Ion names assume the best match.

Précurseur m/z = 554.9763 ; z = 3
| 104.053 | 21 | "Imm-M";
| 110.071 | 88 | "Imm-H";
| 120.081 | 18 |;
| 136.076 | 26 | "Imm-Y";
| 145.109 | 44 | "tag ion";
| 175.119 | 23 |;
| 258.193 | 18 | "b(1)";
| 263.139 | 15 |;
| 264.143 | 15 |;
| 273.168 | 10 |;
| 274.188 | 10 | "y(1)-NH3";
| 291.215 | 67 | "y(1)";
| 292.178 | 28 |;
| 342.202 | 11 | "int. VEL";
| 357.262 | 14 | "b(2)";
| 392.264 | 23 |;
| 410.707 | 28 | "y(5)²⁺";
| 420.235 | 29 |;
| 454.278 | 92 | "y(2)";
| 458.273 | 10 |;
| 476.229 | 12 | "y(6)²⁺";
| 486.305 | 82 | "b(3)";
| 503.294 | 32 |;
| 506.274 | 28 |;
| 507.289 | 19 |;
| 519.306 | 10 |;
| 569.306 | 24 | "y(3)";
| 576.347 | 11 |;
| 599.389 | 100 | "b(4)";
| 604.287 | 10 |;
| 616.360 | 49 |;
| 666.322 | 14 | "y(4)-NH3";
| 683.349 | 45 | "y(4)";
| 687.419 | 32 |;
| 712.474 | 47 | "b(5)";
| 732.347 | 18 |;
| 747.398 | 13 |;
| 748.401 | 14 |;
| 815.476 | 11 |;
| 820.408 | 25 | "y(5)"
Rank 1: [iTRAQ4plex]-LVELLMHNDYK[iTRAQ4plex] - almost certain
Modifications: an iTRAQ 4-plex tag on the N-terminus and an iTRAQ 4-plex tag on K11; Chemical formula: C70[13C]6H123N17[15N]2O20S; Error: +1.0 ppm; Explained intensity: 65%; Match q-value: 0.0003; Observed mass: 1661.907 Da

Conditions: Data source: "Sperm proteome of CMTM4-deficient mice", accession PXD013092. Sample origin: Mus musculus. Enzyme used for proteolysis: trypsin. Data acquired on Q Exactive.